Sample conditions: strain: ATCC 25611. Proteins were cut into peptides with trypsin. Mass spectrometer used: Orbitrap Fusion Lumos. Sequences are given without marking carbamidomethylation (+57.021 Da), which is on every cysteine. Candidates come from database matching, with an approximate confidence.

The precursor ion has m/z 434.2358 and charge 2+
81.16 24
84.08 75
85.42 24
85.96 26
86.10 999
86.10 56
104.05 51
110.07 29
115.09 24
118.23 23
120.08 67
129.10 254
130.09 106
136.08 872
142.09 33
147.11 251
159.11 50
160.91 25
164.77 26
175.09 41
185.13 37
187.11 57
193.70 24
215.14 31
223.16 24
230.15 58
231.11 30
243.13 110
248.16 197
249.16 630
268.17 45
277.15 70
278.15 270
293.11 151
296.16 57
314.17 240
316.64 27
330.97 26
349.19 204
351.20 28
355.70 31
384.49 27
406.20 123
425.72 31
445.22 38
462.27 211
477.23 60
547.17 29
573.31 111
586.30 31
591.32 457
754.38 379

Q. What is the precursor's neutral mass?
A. 866.457 Da [(m/z − 1.00728) × 2].

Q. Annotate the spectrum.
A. 147.11 y1+, 278.15 y2+, 349.19 y3+, 462.27 y4+, 591.32 y5+, 296.16 y5++, 754.38 y6+, 277.15 b2+, 406.20 b3+, 129.10 y1-H2O+, 130.09 y1-NH3+, 573.31 y5-H2O+, 249.16 a2+, 185.13 int(LA), 215.14 int(EL-CO), 243.13 int(EL), 293.11 int(YE), 314.17 int(ELA), 477.23 int(YELA), 84.08 Imm-K-NH3, 86.10 Imm-L/I, 104.05 Imm-M, 136.08 Imm-Y

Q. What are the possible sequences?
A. LYELAMK
Match probability: 99%

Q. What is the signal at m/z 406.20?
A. The peak at m/z 406.20 belongs to b3+, i.e. the first 3 residues (LYE), charge 1+.

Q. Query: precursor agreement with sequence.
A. Since the calculated m/z is 434.2359, the error works out to -0.1 ppm.